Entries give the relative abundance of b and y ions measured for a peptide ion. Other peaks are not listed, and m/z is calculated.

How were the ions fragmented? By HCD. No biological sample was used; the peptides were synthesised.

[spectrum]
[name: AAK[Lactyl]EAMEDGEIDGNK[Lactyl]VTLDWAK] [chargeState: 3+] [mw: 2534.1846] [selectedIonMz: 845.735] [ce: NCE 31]
idx | m/e | Rel. Int. | label
---: | ---: | ---: | ---:
1 | 143.081 | 0.135 | b2
2 | 147.113 | 0.380 | y1
3 | 218.150 | 0.349 | y2
4 | 337.663 | 0.031 | b6++
5 | 343.198 | 0.647 | b3
6 | 402.184 | 0.151 | b7++
7 | 404.229 | 0.384 | y3
8 | 472.240 | 0.477 | b4
9 | 488.208 | 0.052 | b9++
10 | 519.256 | 0.540 | y4
11 | 543.277 | 0.260 | b5
12 | 552.729 | 0.013 | b10++
13 | 602.322 | 0.133 | y10++
14 | 609.271 | 0.053 | b11++
15 | 632.340 | 0.353 | y5
16 | 674.318 | 0.223 | b6
17 | 733.388 | 1.000 | y6
18 | 803.360 | 0.263 | b7
19 | 832.456 | 0.798 | y7
20 | 866.923 | 0.128 | y15++
21 | 918.387 | 0.093 | b8
22 | 952.433 | 0.026 | b17++
23 | 975.409 | 0.098 | b9
24 | 1008.975 | 0.023 | b18++
25 | 1032.483 | 0.015 | y18++
26 | 1032.572 | 0.182 | y8
27 | 1066.489 | 0.017 | b19++
28 | 1104.451 | 0.196 | b10
29 | 1146.615 | 0.162 | y9
30 | 1203.637 | 0.383 | y10
31 | 1217.535 | 0.035 | b11
32 | 1318.664 | 0.603 | y11
33 | 1431.748 | 0.066 | y12
34 | 1503.627 | 0.029 | b14

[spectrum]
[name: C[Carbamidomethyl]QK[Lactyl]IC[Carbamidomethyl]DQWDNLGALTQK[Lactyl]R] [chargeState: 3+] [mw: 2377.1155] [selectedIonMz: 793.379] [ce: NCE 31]
idx | m/e | Rel. Int. | label
---: | ---: | ---: | ---:
1 | 175.119 | 0.211 | y1
2 | 302.674 | 0.006 | y4++
3 | 375.235 | 0.139 | y2
4 | 394.735 | 0.006 | y6++
5 | 423.246 | 0.002 | y7++
6 | 479.788 | 0.004 | y8++
7 | 503.294 | 0.180 | y3
8 | 594.323 | 0.001 | y10++
9 | 604.341 | 0.519 | y4
10 | 687.362 | 0.003 | y11++
11 | 710.785 | 0.009 | b10++
12 | 717.425 | 0.372 | y5
13 | 751.392 | 0.003 | y12++
14 | 767.327 | 0.002 | b11++
15 | 788.462 | 0.198 | y6
16 | 831.356 | 0.009 | b13++
17 | 845.484 | 1.000 | y7
18 | 958.568 | 0.131 | y8
19 | 1072.611 | 0.095 | y9
20 | 1109.550 | 0.024 | y17++
21 | 1187.638 | 0.124 | y10
22 | 1373.717 | 0.005 | y11
23 | 1420.562 | 0.041 | b10

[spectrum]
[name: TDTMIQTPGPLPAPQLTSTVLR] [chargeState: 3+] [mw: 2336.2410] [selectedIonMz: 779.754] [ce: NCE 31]
idx | m/e | Rel. Int. | label
---: | ---: | ---: | ---:
1 | 175.119 | 1.000 | y1
2 | 217.082 | 0.073 | b2
3 | 288.203 | 0.241 | y2
4 | 318.130 | 0.478 | b3
5 | 449.170 | 0.268 | b4
6 | 488.319 | 0.080 | y4
7 | 507.801 | 0.983 | y9++
8 | 562.254 | 0.456 | b5
9 | 575.351 | 0.140 | y5
10 | 690.313 | 0.252 | b6
11 | 773.951 | 0.416 | y15++
12 | 789.483 | 0.364 | y7
13 | 791.360 | 0.176 | b7
14 | 824.475 | 0.178 | y16++
15 | 917.541 | 0.146 | y8
16 | 1014.594 | 0.918 | y9
17 | 1085.631 | 0.237 | y10
18 | 1182.684 | 0.877 | y11
19 | 1295.768 | 0.023 | y12
20 | 1449.842 | 0.054 | y14
21 | 1776.001 | 0.066 | y17

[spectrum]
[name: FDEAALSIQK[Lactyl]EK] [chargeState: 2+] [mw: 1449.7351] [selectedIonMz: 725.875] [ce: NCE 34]
idx | m/e | Rel. Int. | label
---: | ---: | ---: | ---:
1 | 147.113 | 0.307 | y1
2 | 263.103 | 0.379 | b2
3 | 276.155 | 0.067 | y2
4 | 392.145 | 0.133 | b3
5 | 463.182 | 0.085 | b4
6 | 476.271 | 0.208 | y3
7 | 534.219 | 0.045 | b5
8 | 588.301 | 0.109 | b10++
9 | 604.330 | 0.079 | y4
10 | 652.341 | 0.118 | y11++
11 | 652.822 | 1.000 | b11++
12 | 804.446 | 0.462 | y6
13 | 917.530 | 0.259 | y7
14 | 988.567 | 0.158 | y8
15 | 1059.604 | 0.147 | y9
16 | 1188.647 | 0.045 | y10

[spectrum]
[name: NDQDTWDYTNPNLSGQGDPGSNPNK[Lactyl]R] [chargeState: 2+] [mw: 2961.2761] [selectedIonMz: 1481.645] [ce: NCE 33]
idx | m/e | Rel. Int. | label
---: | ---: | ---: | ---:
1 | 175.119 | 0.061 | y1
2 | 358.136 | 0.071 | b3
3 | 375.235 | 0.028 | y2
4 | 473.163 | 0.053 | b4
5 | 574.210 | 0.056 | b5
6 | 586.331 | 0.282 | y4
7 | 700.374 | 0.059 | y5
8 | 787.406 | 0.045 | y6
9 | 875.317 | 0.030 | b7
10 | 941.480 | 1.000 | y8
11 | 1113.528 | 0.044 | y10
12 | 1298.608 | 0.063 | y12
13 | 1385.640 | 0.108 | y13
14 | 1498.724 | 0.047 | y14
15 | 1709.820 | 0.138 | y16
16 | 1823.863 | 0.037 | y17

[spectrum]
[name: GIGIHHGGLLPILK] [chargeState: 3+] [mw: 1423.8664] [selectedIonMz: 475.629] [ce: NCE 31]
idx | m/e | Rel. Int. | label
---: | ---: | ---: | ---:
1 | 147.113 | 0.604 | y1
2 | 171.113 | 0.401 | b2
3 | 187.144 | 1.000 | y3++
4 | 228.134 | 0.264 | b3
5 | 235.670 | 0.017 | y4++
6 | 260.197 | 0.312 | y2
7 | 308.172 | 0.226 | b6++
8 | 365.193 | 0.057 | b8++
9 | 470.334 | 0.263 | y4
10 | 474.305 | 0.081 | y9++
11 | 478.277 | 0.101 | b5
12 | 542.835 | 0.400 | y10++
13 | 583.346 | 0.009 | b12++
14 | 583.418 | 0.030 | y5
15 | 599.377 | 0.041 | y11++
16 | 627.888 | 0.776 | y12++
17 | 672.358 | 0.068 | b7
18 | 684.430 | 0.025 | y13++
19 | 753.523 | 0.027 | y7
20 | 810.545 | 0.072 | y8
21 | 842.463 | 0.080 | b9
22 | 947.604 | 0.114 | y9
23 | 955.547 | 0.063 | b10
24 | 1084.663 | 0.016 | y10

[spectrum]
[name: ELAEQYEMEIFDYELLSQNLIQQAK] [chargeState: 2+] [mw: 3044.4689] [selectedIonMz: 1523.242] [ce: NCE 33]
idx | m/e | Rel. Int. | label
---: | ---: | ---: | ---:
1 | 147.113 | 0.138 | y1
2 | 218.150 | 0.102 | y2
3 | 243.134 | 0.259 | b2
4 | 314.171 | 0.192 | b3
5 | 346.208 | 0.319 | y3
6 | 474.267 | 0.595 | y4
7 | 571.272 | 0.154 | b5
8 | 587.351 | 0.578 | y5
9 | 700.435 | 0.325 | y6
10 | 734.336 | 0.213 | b6
11 | 814.478 | 0.445 | y7
12 | 863.378 | 0.330 | b7
13 | 942.537 | 0.243 | y8
14 | 994.419 | 0.156 | b8
15 | 1029.569 | 1.000 | y9
16 | 1123.461 | 0.153 | b9
17 | 1142.653 | 0.476 | y10
18 | 1236.545 | 0.095 | b10
19 | 1255.737 | 0.333 | y11
20 | 1384.779 | 0.226 | y12
21 | 1547.843 | 0.263 | y13
22 | 1662.870 | 0.255 | y14
23 | 1809.938 | 0.263 | y15

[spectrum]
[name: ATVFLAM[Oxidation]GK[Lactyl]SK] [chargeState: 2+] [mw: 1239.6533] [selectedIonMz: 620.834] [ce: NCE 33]
idx | m/e | Rel. Int. | label
---: | ---: | ---: | ---:
1 | 147.113 | 0.155 | y1
2 | 173.092 | 0.243 | b2
3 | 234.145 | 0.145 | y2
4 | 272.160 | 0.214 | b3
5 | 355.181 | 0.025 | y6++
6 | 411.723 | 0.025 | y7++
7 | 419.229 | 0.084 | b4
8 | 434.261 | 0.076 | y3
9 | 485.257 | 0.075 | y8++
10 | 491.282 | 0.367 | y4
11 | 532.313 | 0.029 | b5
12 | 603.350 | 0.027 | b6
13 | 638.318 | 0.407 | y5
14 | 709.355 | 1.000 | y6
15 | 822.439 | 0.819 | y7
16 | 969.507 | 0.784 | y8
17 | 1068.576 | 0.174 | y9

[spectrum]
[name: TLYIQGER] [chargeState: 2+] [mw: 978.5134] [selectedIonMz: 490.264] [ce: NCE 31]
idx | m/e | Rel. Int. | label
---: | ---: | ---: | ---:
1 | 175.119 | 0.366 | y1
2 | 215.139 | 0.326 | b2
3 | 245.124 | 0.008 | y4++
4 | 301.666 | 0.008 | y5++
5 | 304.162 | 0.024 | y2
6 | 361.183 | 0.131 | y3
7 | 378.202 | 0.116 | b3
8 | 439.740 | 0.017 | y7++
9 | 489.242 | 0.283 | y4
10 | 491.286 | 1.000 | b4
11 | 602.326 | 0.327 | y5
12 | 765.389 | 0.681 | y6
13 | 805.409 | 0.001 | b7
14 | 878.473 | 0.015 | y7